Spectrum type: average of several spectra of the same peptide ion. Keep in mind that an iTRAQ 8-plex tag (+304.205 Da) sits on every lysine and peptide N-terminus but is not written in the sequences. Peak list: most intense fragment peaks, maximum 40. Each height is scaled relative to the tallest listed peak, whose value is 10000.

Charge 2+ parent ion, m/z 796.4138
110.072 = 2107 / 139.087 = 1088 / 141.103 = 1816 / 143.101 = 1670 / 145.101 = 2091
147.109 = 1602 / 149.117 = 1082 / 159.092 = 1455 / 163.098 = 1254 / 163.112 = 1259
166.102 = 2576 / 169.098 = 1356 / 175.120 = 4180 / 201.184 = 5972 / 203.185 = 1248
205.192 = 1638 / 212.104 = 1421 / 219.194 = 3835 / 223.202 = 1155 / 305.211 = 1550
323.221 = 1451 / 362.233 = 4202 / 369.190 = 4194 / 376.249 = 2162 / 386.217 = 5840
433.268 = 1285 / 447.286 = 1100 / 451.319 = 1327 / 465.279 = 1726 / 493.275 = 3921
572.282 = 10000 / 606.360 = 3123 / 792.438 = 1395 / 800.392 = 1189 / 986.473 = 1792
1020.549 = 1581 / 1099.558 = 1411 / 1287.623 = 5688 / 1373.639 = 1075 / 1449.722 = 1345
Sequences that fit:
- GMLWIDGEPNR (near certain, 99%)
Modifications: only the fixed ones
Elemental formula: C63[13C]7H110N19[15N]O20S
From protein: Zinc chaperone YjiA (yjiA, P24203)
Fragment assignments: 159.09 (imm(W)), 175.12 (y1), 212.10 (internal-PN), 305.21 (intact tag), 362.23 (b1), 369.19 (y3-NH3), 386.22 (y3), 465.28 (a2), 493.28 (b2), 572.28 (y5), 606.36 (b3), 792.44 (b4), 800.39 (y7), 986.47 (y8), 1020.55 (b6), 1099.56 (y9)

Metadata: The sample analysed here came from Escherichia coli. The technique used to fragment the peptides was HCD.